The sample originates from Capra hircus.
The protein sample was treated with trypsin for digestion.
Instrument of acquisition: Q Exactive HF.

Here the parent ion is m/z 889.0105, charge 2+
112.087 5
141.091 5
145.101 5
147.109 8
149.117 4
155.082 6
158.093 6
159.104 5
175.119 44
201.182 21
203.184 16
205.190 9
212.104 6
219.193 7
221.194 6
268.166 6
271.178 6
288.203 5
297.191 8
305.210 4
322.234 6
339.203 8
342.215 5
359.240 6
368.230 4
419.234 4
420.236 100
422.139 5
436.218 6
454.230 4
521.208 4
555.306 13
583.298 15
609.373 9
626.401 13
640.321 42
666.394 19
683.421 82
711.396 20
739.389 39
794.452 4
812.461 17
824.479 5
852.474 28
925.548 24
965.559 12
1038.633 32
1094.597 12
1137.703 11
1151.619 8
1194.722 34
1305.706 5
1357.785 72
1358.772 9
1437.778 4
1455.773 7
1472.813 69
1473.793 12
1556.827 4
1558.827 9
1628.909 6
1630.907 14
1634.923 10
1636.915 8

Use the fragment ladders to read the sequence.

The precursor, m/z 889.0105 with charge state 2+, has neutral mass 1776.006 Da.

y series, read from the C-terminus, beginning at water plus a proton (19.018):
y1 175.119: +156.101 = R
y2 288.203: +113.084 = L/I
y3 359.240: +71.037 = A
y ion 626.401: +267.161 = residues not identified by this step
y ion 683.421: +57.020 = G
y ion 812.461: +129.040 = E
y ion 925.548: +113.087 = L/I
y ion 1038.633: +113.085 = L/I
y ion 1137.703: +99.070 = V
y ion 1194.722: +57.019 = G
y ion 1357.785: +163.063 = Y
From the last y ion to the intact peptide (MH+): 419.23 = D with the terminal +304.21

b series read N-terminus first; origin at a proton (1.007):
b1 420.236: +419.229 = D with the terminal +304.21
b2 583.298: +163.062 = Y
b3 640.321: +57.023 = G
b4 739.389: +99.068 = V
b5 852.474: +113.085 = L/I
b6 965.559: +113.085 = L/I
b7 1094.597: +129.038 = E
b8 1151.619: +57.022 = G
b10 1305.706: +154.087 = a mass that would fit G + P

From b 1305.706, y 359.240 and the neutral mass: 113.08 = L/I

What the steps support is (+304.21)-DYGVLLEG[154.087]LALR; they leave the rest open. Each L may be isoleucine.

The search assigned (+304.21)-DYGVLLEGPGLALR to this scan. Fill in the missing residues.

Gap 154.087 -> PG (154.074)
Total: 1776.009 Da calculated, 1776.006 Da from the precursor.

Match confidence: 99%
Annotated peaks:
175.119	y1
288.203	y2
359.240	y3
626.401	y6
683.421	y7
342.215	y7++
812.461	y8
925.548	y9
1038.633	y10
1137.703	y11
1194.722	y12
1357.785	y13
420.236	b1
583.298	b2
640.321	b3
739.389	b4
852.474	b5
965.559	b6
1094.597	b7
1151.619	b8
1305.706	b10
158.093	y1-NH3
271.178	y2-NH3
609.373	y6-NH3
666.394	y7-NH3
794.452	y8-H2O
555.306	a2
711.396	a4
824.479	a5
155.082	internal-GP
212.104	internal-GPG
268.166	internal-PGL
339.203	internal-PGLA
112.087	immonium R-NH3